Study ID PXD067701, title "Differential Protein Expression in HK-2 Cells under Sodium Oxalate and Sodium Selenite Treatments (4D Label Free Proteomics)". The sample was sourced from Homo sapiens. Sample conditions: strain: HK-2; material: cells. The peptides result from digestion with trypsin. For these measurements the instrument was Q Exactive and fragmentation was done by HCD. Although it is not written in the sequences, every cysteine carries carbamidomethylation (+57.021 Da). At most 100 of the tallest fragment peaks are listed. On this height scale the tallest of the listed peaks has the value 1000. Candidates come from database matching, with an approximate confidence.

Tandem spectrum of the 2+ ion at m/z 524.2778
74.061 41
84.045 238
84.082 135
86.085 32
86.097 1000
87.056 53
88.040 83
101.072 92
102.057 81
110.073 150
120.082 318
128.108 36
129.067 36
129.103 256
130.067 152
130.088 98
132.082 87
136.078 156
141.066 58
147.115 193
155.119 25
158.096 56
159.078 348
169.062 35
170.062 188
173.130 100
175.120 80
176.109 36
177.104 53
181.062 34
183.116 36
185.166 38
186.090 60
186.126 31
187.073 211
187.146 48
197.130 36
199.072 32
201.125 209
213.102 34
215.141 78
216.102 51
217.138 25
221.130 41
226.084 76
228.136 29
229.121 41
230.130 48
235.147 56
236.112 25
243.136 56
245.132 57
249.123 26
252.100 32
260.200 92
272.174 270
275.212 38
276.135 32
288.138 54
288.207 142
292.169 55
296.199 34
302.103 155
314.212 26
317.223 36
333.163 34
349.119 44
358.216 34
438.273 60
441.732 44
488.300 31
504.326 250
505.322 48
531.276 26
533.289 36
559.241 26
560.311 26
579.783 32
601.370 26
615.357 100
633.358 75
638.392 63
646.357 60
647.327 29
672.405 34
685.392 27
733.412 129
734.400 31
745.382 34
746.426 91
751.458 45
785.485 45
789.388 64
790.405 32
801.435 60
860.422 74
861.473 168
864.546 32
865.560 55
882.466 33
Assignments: {"147.115": "y1 +K", "260.200": "y2 +L", "504.326": "y4 +PF", "633.358": "y5 +E", "861.473": "y7 +DI", "187.073": "b2 +DA", "302.103": "b3 +D", "129.103": "y1-H2O", "130.088": "y1-NH3", "615.357": "y5-H2O", "169.062": "b2-H2O", "88.040": "a1", "159.078": "a2", "358.216": "int. PFL", "84.045": "E-H2O immonium", "84.082": "K-NH3 immonium", "86.097": "L/I immonium", "102.057": "E immonium", "120.082": "F immonium"}
Peptide call: DADIEPFLK
Assignment confidence: secure, 99%
PTMs: none | Calculated monoisotopic mass: 1046.5284 Da | Mass error: +12.0 ppm | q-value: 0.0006 | Source protein: Cytoskeleton-associated protein 5 (CKAP5, Q14008) | Measured neutral mass: 1046.541 Da | Residues the ladder does not order: D1-A2, P6-F7